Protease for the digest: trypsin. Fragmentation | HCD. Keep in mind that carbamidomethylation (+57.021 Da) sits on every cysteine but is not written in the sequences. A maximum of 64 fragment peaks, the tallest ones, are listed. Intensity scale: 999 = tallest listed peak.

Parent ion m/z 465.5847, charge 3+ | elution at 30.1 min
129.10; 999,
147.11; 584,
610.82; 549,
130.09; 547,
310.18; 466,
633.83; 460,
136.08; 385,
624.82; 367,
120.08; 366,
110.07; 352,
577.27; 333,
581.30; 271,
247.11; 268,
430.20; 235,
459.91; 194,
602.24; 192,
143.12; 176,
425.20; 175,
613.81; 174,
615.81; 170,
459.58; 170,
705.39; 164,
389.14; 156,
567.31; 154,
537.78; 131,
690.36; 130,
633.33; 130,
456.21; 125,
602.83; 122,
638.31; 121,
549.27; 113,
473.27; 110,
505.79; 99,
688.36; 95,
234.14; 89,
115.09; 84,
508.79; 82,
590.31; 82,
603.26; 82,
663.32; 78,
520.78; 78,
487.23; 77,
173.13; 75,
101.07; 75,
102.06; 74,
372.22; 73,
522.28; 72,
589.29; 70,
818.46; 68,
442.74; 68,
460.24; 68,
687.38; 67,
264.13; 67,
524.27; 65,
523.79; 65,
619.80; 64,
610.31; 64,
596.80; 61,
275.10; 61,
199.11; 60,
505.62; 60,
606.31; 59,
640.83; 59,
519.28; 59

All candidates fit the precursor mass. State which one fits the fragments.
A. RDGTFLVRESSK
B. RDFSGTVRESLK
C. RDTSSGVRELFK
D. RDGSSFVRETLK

A fits best.

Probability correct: 0.99
Peaks accounted for: {"y1": 147.11, "y2": 234.14, "y5": 606.31, "y6": 705.39, "y7": 818.46, "b4": 430.20, "b5": 577.27, "b6": 690.36, "b8^2+": 473.27, "b9^2+": 537.78, "b10^2+": 581.30, "b11^2+": 624.82, "y1-18": 129.10, "y1-17": 130.09, "y5-17": 589.29, "y6-18": 687.38, "y6-17": 688.36, "y11-18^2+": 610.82, "b11-18^2+": 615.81, "a5": 549.27, "parent-18^3+": 459.58, "parent-17^3+": 459.91, "Imm-E": 102.06, "Imm-F": 120.08}